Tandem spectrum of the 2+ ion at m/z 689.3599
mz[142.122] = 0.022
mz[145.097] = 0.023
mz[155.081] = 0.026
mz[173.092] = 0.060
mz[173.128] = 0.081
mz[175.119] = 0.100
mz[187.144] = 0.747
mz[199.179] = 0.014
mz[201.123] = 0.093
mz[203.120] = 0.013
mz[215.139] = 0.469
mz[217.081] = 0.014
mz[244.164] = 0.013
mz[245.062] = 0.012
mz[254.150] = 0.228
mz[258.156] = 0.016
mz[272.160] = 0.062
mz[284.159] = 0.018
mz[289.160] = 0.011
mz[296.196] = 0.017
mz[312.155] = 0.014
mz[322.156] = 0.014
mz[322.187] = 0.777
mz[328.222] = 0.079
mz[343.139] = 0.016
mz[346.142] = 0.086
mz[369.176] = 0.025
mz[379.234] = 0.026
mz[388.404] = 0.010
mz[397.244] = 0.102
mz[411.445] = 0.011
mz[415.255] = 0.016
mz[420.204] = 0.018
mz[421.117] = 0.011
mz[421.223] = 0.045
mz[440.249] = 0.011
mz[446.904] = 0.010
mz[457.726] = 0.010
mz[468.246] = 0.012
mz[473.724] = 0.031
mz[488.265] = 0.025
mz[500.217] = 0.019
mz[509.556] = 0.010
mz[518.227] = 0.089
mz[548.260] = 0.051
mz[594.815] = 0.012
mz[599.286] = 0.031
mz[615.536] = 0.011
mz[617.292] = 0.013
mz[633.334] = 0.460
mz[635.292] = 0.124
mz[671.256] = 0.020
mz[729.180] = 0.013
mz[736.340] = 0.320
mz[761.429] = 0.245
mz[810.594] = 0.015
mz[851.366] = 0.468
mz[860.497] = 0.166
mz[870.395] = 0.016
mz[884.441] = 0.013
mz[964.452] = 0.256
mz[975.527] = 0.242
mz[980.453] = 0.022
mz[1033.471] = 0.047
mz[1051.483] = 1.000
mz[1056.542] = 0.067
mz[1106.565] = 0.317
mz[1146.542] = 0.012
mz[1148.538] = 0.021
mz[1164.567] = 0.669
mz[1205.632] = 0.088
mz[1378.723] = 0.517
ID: ATVMDVKPVDFR
Certainty: firm
Mods: none; Error: -5.1 ppm; Share of listed intensity explained: 36%; Cleavages seen: 8 of 11; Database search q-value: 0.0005; Protein: Replication protein A 70 kDa DNA-binding subunit (Rpa1, Q8VEE4); Location: 598-609; Taxon: Mus musculus; Observed mass: 1376.705 Da; Order not shown by the fragments: A1-T2, P8-D10
Ion assignments: 145.10 [a2], 155.08 [b2-18], 173.09 [b2], 175.12 [y1], 244.16 [a3], 254.15 [b3-18], 272.16 [b3], 312.16 [int PVD], 322.19 [y2], 346.14 [int VMD], 440.25 [int DVKP], 488.27 [y8^2], 500.22 [b5-18], 518.23 [b5], 599.29 [b6-18], 617.29 [b6], 633.33 [y5], 761.43 [y6], 860.50 [y7], 975.53 [y8], 1056.54 [b10], 1106.57 [y9], 1205.63 [y10]

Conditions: The sample was prepared from Mus musculus. Experimental condition: material: RNA pull-down eluate from differentiated neuronal cell lysate; extract: desthiobiotinylated RNA affinity purification. Digested with trypsin. MS/MS acquired on Q Exactive HF. Multiply charged fragments may be listed at their singly charged m/z, since the data were charge-deconvoluted.